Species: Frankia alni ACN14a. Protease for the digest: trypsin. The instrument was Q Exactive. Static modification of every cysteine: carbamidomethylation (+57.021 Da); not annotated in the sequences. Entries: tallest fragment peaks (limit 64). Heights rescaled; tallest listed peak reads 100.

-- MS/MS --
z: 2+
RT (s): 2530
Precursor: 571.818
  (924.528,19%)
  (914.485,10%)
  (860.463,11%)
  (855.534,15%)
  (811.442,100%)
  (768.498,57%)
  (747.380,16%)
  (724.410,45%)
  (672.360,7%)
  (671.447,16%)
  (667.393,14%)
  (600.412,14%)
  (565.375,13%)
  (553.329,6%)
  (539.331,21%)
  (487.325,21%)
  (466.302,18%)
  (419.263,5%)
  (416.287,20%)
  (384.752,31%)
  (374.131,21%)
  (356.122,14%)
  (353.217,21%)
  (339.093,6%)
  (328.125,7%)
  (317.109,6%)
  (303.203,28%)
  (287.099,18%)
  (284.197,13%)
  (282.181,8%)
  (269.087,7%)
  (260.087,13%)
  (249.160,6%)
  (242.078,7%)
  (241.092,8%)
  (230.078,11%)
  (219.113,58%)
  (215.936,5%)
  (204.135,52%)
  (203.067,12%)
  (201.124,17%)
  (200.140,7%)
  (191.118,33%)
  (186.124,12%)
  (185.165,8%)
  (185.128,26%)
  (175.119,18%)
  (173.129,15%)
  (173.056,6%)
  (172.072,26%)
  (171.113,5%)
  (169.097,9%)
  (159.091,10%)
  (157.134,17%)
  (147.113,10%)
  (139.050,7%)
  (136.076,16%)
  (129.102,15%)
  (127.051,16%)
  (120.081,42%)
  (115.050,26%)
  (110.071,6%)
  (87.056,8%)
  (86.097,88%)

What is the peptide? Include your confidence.
FAISGGAPLGPR [fairly confident]

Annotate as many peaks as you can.
86.097 = imm L/I, 120.081 = imm F, 175.119 = y(1), 191.118 = a(2), 219.113 = b(2), 282.181 = internal APL, 539.331 = y(5), 667.393 = y(7), 724.410 = y(8), 811.442 = y(9), 924.528 = y(10)
Apparently also in the isolation window: GGGDSPALALVGK/2 at m/z 571.31, with 115.050 = b(2), 147.113 = y(1), 172.072 = b(3), 204.135 = y(2), 287.099 = b(4), 303.203 = y(3), 374.131 = b(5), 416.287 = y(4), 487.325 = y(5), 600.412 = y(6), 671.447 = y(7), 768.498 = y(8), 855.534 = y(9)